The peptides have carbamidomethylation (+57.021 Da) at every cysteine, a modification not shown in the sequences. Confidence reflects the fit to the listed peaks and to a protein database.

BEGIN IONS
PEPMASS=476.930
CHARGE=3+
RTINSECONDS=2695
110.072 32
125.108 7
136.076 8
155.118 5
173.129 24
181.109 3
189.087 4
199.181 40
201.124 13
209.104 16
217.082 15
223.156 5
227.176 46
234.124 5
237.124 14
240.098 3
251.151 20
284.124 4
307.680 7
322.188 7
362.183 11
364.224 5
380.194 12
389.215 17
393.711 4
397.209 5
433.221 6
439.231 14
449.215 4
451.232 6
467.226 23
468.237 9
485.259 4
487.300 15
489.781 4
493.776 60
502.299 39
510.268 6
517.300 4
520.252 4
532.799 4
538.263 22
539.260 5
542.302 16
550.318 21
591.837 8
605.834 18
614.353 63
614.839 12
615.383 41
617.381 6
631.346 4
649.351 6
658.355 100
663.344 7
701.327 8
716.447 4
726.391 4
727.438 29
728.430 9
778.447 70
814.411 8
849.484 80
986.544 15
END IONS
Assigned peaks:
* 389.215 = y3+ +RVD
* 502.299 = y4+ +L
* 615.383 = y5+ +I
* 778.447 = y6+ +Y
* 849.484 = y7+ +A
* 986.544 = y8+ +H
* 493.776 = y8++
* 550.318 = y9++ +L
* 614.839 = y10++ +E
* 658.355 = y11++ +S
* 201.124 = b2+ +LS
* 814.411 = b7+
* 485.259 = y8-NH3++
* 605.834 = y10-H2O++
* 649.351 = y11-H2O++
* 173.129 = a2+
* 181.109 = int(HA-CO)
* 189.087 = int(SE-CO)
* 199.181 = int(IL-CO)
* 209.104 = int(HA)
* 217.082 = int(SE)
* 223.156 = int(LH-CO)
* 227.176 = int(IL)
* 251.151 = int(LH)
* 322.188 = int(LHA)
* 362.183 = int(ELH-H2O)
* 380.194 = int(ELH)
* 451.232 = int(ELHA)
* 467.226 = int(SELH)
* 110.072 = immonium H
* 136.076 = immonium Y
Potential peptides:
1. LSELHAYILRVD: 90%
Chemical formula: C65H105N17O19
Bonds covered: 9 of 11
Species: Homo sapiens
Order not fixed by the main ion series: R10-D12

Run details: The origin of the sample is Homo sapiens. Dissociation method: HCD.